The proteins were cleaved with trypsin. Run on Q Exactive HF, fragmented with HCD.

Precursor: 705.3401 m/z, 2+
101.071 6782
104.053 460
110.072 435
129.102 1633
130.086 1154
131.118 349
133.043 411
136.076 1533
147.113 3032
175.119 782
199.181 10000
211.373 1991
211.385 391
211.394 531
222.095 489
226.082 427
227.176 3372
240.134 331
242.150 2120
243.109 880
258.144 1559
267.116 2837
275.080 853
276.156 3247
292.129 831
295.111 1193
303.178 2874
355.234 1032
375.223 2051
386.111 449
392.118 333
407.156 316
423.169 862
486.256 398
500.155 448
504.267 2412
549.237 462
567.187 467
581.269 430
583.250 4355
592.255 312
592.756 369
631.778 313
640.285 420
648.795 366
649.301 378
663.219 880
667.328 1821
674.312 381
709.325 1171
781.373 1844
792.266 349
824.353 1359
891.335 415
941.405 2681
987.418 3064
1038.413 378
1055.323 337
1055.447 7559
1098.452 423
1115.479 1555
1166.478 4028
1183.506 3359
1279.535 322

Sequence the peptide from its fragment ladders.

Given a precursor m/z of 705.3401 and a charge of 2+, the neutral mass equals 1408.666 Da.

y ladder as read from the C-terminus, with water plus a proton (19.018) as the base:
y1 147.113: +128.095 = K
y2 276.156: +129.043 = E
y3 375.223: +99.067 = V
y4 504.267: +129.044 = E
y5 667.328: +163.061 = Y
y6 781.373: +114.045 = N
y7 941.405: +160.032 = C(+57.02)
y8 1055.447: +114.042 = N
y9 1183.506: +128.059 = Q
Remainder from the last y ion to MH+: 226.17 = a gap consistent with L/I + L/I

b ladder, starting at 1.007 for a proton, read from the N-terminus:
b2 227.176: +226.169 = a gap consistent with L/I + L/I
b3 355.234: +128.058 = Q

Putting the steps together: {226.169}QNC(cam)NYEVEK. This is not a full sequence.

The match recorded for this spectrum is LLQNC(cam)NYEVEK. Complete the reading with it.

Gap 226.169 -> LL (226.168)
The peptide's calculated mass is 1408.666 Da.

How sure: 99%
Marked peaks: 199.181 = a2; 1055.447 = y8; 101.071 = imm Q; 583.250 = y9-H2O 2+; 1166.478 = y9-NH3; 227.176 = b2; 1183.506 = y9; 276.156 = y2; 147.113 = y1; 941.405 = y7; 504.267 = y4; 242.150 = int(LQ); 375.223 = y3; 781.373 = y6; 667.328 = y5; 129.102 = y1-H2O; 258.144 = y2-H2O; 136.076 = imm Y; 130.086 = y1-NH3; 355.234 = b3; 243.109 = int(QN); 275.080 = int(NC(cam)); 567.187 = int(C(cam)NYE); 640.285 = y10-NH3 2+; 133.043 = imm C(cam); 486.256 = y4-H2O; 649.301 = y10 2+ 13C; 1038.413 = y8-NH3; 592.756 = y9 2+ 13C; 648.795 = y10 2+; 407.156 = int(NYE); 592.255 = y9 2+